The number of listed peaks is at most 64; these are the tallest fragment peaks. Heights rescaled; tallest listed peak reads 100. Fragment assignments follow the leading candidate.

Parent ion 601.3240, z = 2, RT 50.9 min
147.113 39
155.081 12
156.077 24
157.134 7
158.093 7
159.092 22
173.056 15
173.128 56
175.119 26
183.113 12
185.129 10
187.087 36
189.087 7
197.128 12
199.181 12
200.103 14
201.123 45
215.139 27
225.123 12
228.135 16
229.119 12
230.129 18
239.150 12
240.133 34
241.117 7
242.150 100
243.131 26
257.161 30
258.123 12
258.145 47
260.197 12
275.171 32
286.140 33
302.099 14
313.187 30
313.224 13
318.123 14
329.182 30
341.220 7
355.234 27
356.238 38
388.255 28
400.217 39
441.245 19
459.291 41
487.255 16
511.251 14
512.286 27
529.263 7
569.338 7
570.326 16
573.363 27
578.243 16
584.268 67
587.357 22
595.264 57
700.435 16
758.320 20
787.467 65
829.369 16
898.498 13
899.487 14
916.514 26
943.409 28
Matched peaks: 147.113: y1, 173.056: b2, 257.161: y2-H2O, 258.145: a3, 275.171: y2, 286.140: b3, 313.187: int IQA, 329.182: int SIQ, 388.255: y3, 400.217: int SIQA, 441.245: int QAIQ, 459.291: y4, 570.326: y5-NH3, 587.357: y5, 700.435: y6, 787.467: y7, 898.498: y8-H2O, 899.487: y8-NH3, 916.514: y8
Possible peptides:
#1 GDLESIQAIQK - 99%
Modifications: none | Elemental formula: C51H88N14O19 | Calculated mass: 1200.6350 Da | Precursor error: -1.3 ppm | Cleavages seen: 9 of 10 | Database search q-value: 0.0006 | Observed mass: 1200.633 Da | Order not shown by the fragments: G1-D2

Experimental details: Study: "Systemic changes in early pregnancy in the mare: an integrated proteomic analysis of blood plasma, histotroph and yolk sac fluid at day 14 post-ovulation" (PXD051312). Sample organism: Equus caballus. Protein cleavage by trypsin. The spectra were recorded with HCD fragmentation.